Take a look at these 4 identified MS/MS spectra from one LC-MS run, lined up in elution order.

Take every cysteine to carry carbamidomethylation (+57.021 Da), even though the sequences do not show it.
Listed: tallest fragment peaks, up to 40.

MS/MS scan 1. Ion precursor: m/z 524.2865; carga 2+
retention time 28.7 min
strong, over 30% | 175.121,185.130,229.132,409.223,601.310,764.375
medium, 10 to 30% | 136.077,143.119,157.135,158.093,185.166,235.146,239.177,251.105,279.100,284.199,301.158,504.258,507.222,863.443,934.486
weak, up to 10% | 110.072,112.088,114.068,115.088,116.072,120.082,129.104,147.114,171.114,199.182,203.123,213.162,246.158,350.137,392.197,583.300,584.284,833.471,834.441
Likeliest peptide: IAVYPSGNAR
ID confidence: 0.90
Lower-ranked matches: none close
From protein: Hydroxymethylglutaryl-CoA synthase, mitochondrial (HMGCS2, P54868)
Observed mass: 1046.558 Da
Order taken from the database: S6-N8
Peak assignments: [(175.12, "y(1)+"), (246.16, "y(2)+"), (504.26, "y(5)+"), (601.31, "y(6)+"), (301.16, "y(6)++"), (764.38, "y(7)+"), (863.44, "y(8)+"), (934.49, "y(9)+"), (185.13, "b(2)+"), (284.20, "b(3)+"), (158.09, "y(1)-NH3+"), (229.13, "y(2)-NH3+"), (583.30, "y(6)-H2O+"), (584.28, "y(6)-NH3+"), (157.14, "a(2)+"), (143.12, "internal AV-CO"), (171.11, "internal AV"), (112.09, "imm R-NH3"), (136.08, "imm Y")]

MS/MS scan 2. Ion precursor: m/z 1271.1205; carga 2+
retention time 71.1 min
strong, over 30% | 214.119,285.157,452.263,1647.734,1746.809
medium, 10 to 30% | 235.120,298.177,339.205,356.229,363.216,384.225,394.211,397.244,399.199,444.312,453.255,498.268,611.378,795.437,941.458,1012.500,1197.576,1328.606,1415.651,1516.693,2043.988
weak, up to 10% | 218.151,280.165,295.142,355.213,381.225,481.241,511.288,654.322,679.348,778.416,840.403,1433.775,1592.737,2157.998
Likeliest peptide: VNAVNPTVVMTSMGQATWSDPHKA
ID confidence: 0.99
Lower-ranked matches: none close
From protein: L-xylulose reductase (DCXR, Q7Z4W1)
Observed mass: 2540.226 Da
Order taken from the database: V1-N2, P6-V8, G14-Q15, S19-D20, K23-A24
Peak assignments: [(218.15, "y(2)+"), (355.21, "y(3)+"), (452.26, "y(4)+"), (654.32, "y(6)+"), (840.40, "y(7)+"), (941.46, "y(8)+"), (1012.50, "y(9)+"), (1197.58, "y(11)+"), (1328.61, "y(12)+"), (1415.65, "y(13)+"), (1516.69, "y(14)+"), (1647.73, "y(15)+"), (1746.81, "y(16)+"), (2043.99, "y(19)+"), (2158.00, "y(20)+"), (214.12, "b(2)+"), (285.16, "b(3)+"), (384.23, "b(4)+"), (498.27, "b(5)+"), (795.44, "b(8)+"), (481.24, "b(5)-NH3+"), (679.35, "b(7)-NH3+"), (778.42, "b(8)-NH3+"), (356.23, "a(4)+"), (235.12, "internal PH"), (280.17, "internal PTV-H2O"), (298.18, "internal PTV"), (363.22, "internal PHK"), (397.24, "internal PTVV"), (399.20, "internal NAVN")]

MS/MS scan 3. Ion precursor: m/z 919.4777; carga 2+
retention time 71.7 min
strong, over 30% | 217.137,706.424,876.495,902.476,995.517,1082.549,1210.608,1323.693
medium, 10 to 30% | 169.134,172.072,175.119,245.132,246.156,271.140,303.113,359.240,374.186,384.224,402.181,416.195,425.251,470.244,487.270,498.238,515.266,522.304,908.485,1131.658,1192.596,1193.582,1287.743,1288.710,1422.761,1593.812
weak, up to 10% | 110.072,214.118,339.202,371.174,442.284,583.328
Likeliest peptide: IMGNVLQSSSDAIYLAR
ID confidence: 0.99
Lower-ranked matches: none close
From protein: 3-ketoacyl-CoA thiolase, mitochondrial (ACAA2, P42765)
Observed mass: 1836.941 Da
Order taken from the database: I1-M2, G3-N4, S10-D11, A12-I13
Peak assignments: [(175.12, "y(1)+"), (246.16, "y(2)+"), (359.24, "y(3)+"), (522.30, "y(4)+"), (706.42, "y(6)+"), (908.49, "y(8)+"), (995.52, "y(9)+"), (1082.55, "y(10)+"), (1210.61, "y(11)+"), (1323.69, "y(12)+"), (1422.76, "y(13)+"), (1593.81, "y(15)+"), (245.13, "b(2)+"), (416.20, "b(4)+"), (515.27, "b(5)+"), (1192.60, "y(11)-H2O+"), (1193.58, "y(11)-NH3+"), (498.24, "b(5)-NH3+"), (217.14, "a(2)+"), (487.27, "a(5)+"), (172.07, "internal GN"), (214.12, "internal NV"), (271.14, "internal GNV"), (303.11, "internal MGN"), (384.22, "internal GNVL"), (402.18, "internal MGNV")]

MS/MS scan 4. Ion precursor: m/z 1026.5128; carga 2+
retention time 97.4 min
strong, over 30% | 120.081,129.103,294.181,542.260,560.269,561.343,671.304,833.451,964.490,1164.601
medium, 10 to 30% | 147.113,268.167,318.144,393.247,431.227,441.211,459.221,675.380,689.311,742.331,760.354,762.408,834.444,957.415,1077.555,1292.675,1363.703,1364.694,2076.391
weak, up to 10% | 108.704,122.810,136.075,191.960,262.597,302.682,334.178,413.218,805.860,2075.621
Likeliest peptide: (pyro)-QLSFTEAQSLMASNPAVFK
ID confidence: 0.99
Lower-ranked matches: none close
From protein: Urocanate hydratase (UROC1, Q96N76)
Observed mass: 2051.011 Da
Order taken from the database: Q1-F4, P15-A16
Peak assignments: [(147.11, "y(1)+"), (294.18, "y(2)+"), (393.25, "y(3)+"), (561.34, "y(5)+"), (675.38, "y(6)+"), (762.41, "y(7)+"), (833.45, "y(8)+"), (964.49, "y(9)+"), (1077.56, "y(10)+"), (1164.60, "y(11)+"), (1292.68, "y(12)+"), (1363.70, "y(13)+"), (459.22, "b(4)+"), (560.27, "b(5)+"), (689.31, "b(6)+"), (760.35, "b(7)+"), (129.10, "y(1)-H2O+"), (441.21, "b(4)-H2O+"), (542.26, "b(5)-H2O+"), (671.30, "b(6)-H2O+"), (742.33, "b(7)-H2O+"), (957.42, "b(9)-H2O+"), (431.23, "a(4)+"), (268.17, "internal PAV"), (120.08, "imm F"), (1364.69, "y(13)+ isotope")]

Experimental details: Biological source: Homo sapiens. Sample details: material: liver tissue; method: LC-MS/MS, Q Exactive HF. How were the ions fragmented? By HCD.